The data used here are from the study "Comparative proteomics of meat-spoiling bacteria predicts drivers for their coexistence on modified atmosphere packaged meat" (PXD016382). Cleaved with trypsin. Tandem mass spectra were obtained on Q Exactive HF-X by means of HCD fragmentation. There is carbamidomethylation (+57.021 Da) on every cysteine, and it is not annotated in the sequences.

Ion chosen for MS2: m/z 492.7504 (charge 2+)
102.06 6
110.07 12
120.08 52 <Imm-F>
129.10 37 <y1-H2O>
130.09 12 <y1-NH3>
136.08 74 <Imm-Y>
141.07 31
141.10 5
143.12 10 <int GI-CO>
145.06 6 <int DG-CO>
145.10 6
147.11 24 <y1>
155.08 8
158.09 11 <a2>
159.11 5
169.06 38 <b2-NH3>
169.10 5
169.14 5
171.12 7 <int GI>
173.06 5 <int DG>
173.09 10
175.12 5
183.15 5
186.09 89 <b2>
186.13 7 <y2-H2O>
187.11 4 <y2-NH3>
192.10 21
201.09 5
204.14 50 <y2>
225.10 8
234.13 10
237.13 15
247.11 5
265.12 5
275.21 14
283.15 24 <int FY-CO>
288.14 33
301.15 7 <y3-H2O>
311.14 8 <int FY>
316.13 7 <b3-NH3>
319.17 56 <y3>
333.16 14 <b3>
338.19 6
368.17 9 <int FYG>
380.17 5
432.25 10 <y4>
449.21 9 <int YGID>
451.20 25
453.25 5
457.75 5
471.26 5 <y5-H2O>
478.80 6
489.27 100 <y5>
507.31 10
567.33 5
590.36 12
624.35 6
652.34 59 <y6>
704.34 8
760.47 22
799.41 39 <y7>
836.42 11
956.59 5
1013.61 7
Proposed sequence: ANFYGIDGK (near certain)
Molecular formula: C45H65N11O14
Monoisotopic mass: 983.4712 Da
Share of listed intensity explained: 68%
Bonds covered: 7 of 8
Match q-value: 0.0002
Taxon: Carnobacterium maltaromaticum
Probable second peptide in the scan: YTAEGPVGLVTDKK, charge 3, m/z 493.28; its peaks: 265.12 = b2, 275.21 = y2, 590.36 = y5, 760.47 = y7, 956.59 = y9, 1013.61 = y10